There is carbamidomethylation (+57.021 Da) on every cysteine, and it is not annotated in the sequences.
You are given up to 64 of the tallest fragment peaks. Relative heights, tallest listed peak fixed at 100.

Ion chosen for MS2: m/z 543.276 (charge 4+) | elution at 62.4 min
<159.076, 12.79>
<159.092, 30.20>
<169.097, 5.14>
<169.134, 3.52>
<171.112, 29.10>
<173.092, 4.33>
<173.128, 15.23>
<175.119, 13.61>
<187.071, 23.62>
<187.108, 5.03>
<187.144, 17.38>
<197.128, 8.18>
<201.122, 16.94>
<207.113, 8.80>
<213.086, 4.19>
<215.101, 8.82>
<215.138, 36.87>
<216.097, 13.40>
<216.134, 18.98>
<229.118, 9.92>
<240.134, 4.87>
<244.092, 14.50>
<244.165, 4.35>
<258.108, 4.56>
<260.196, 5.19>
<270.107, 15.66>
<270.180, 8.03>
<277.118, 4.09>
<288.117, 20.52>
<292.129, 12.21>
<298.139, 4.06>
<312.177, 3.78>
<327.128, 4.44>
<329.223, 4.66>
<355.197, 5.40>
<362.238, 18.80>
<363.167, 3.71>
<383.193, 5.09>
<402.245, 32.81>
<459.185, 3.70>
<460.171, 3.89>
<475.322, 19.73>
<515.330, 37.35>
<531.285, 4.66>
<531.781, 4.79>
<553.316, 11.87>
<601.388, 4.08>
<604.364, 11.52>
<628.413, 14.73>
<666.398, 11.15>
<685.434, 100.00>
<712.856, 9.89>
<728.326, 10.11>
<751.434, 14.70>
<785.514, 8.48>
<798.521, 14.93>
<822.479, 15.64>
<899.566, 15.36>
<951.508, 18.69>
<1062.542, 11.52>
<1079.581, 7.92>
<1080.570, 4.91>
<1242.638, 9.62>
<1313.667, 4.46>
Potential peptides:
  GIVDQSQQAYQEAFEISKK selected as M+1 (90%)
Theoretical neutral mass: 2168.0750 Da; Matched intensity: 23%; Cleavages seen: 11 of 18; Taxon: Homo sapiens; Residues whose order the peaks leave open: G1-I2, D4-Q8, S17-K19
Peaks accounted for:
mz,ion
171.112,b(2)
270.180,b(3)
362.238,y(3)
363.167,internal-QAY
459.185,internal-DQSQ
475.322,y(4)
531.285,y(9)-H2O++
531.781,y(9)-NH3++
604.364,y(5)
712.856,y(12)-NH3++
751.434,y(6)
822.479,y(7)
951.508,y(8)
1062.542,y(9)-NH3
1079.581,y(9)
1242.638,y(10)
1313.667,y(11)

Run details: Species: Homo sapiens. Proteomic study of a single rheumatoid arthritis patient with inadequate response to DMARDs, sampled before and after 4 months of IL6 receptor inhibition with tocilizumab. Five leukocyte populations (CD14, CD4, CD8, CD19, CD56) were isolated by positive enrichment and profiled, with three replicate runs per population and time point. The sample: clinical group: rheumatoid arthritis; material: CD4+ T cells; method: LC-MS/MS Q Exactive. Digestion: trypsin. Fragmented using HCD.